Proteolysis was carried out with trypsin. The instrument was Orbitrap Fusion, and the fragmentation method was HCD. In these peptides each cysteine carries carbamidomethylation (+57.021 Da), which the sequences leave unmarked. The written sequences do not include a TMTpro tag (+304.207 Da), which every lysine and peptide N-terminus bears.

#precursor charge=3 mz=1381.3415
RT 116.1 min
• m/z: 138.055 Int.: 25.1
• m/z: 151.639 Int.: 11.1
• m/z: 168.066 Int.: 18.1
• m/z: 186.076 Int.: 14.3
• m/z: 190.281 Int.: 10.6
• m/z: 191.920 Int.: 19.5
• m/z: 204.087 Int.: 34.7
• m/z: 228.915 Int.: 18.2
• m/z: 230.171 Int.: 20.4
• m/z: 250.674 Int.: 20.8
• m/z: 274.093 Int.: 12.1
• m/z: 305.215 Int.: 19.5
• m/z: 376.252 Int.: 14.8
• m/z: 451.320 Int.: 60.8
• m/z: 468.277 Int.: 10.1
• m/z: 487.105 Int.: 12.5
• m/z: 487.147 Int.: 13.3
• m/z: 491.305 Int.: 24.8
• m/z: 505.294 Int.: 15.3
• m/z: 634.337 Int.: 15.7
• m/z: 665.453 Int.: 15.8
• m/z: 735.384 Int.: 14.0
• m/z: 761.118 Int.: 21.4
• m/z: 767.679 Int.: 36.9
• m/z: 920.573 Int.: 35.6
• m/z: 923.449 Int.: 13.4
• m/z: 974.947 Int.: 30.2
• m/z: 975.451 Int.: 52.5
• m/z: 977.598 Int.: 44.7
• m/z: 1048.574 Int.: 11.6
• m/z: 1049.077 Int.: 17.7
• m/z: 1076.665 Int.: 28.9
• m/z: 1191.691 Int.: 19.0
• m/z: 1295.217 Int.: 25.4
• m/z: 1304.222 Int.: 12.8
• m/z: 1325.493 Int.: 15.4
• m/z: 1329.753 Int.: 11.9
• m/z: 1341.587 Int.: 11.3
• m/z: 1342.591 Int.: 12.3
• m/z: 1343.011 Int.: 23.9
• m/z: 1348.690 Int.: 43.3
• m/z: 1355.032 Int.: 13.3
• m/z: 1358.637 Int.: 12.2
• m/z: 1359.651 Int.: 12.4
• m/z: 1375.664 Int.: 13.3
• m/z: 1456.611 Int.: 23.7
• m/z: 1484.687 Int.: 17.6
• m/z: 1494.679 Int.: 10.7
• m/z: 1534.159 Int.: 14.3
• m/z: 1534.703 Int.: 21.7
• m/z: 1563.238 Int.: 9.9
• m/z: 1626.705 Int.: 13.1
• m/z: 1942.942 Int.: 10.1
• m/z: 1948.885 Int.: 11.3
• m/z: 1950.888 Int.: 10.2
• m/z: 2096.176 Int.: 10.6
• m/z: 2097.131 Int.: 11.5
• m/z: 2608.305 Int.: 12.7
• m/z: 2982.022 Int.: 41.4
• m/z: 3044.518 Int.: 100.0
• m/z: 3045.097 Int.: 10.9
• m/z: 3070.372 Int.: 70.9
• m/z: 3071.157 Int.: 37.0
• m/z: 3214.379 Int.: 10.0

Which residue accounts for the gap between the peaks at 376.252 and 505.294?
Gap 129.042: glutamate (E), residue mass 129.043.

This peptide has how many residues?
Residue count: 33.

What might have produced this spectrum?
1. AEETGMSSEDDGLPRS(ph)PPEMSLLHDVGPGTTIK: confident, 99%

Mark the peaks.
305.215 (tag ion) | 376.252 (b1) | 451.320 (y1) | 505.294 (b2) | 634.337 (b3) | 665.453 (y3) | 735.384 (b4) | 920.573 (y6) | 923.449 (b6) | 974.947 (b16-H3PO4++) | 975.451 (b16-H3PO4++ iso1) | 977.598 (y7) | 1048.574 (y17++) | 1049.077 (y17++ iso1) | 1076.665 (y8) | 1191.691 (y9) | 1341.587 (b10) | 1342.591 (b10 iso1) | 1348.690 (parent-H3PO4+++) | 1358.637 (b23-H3PO4++) | 1375.664 (parent-NH3+++) | 1456.611 (b11) | 1484.687 (b25-H3PO4++) | 1626.705 (b13) | 1948.885 (b16-H3PO4)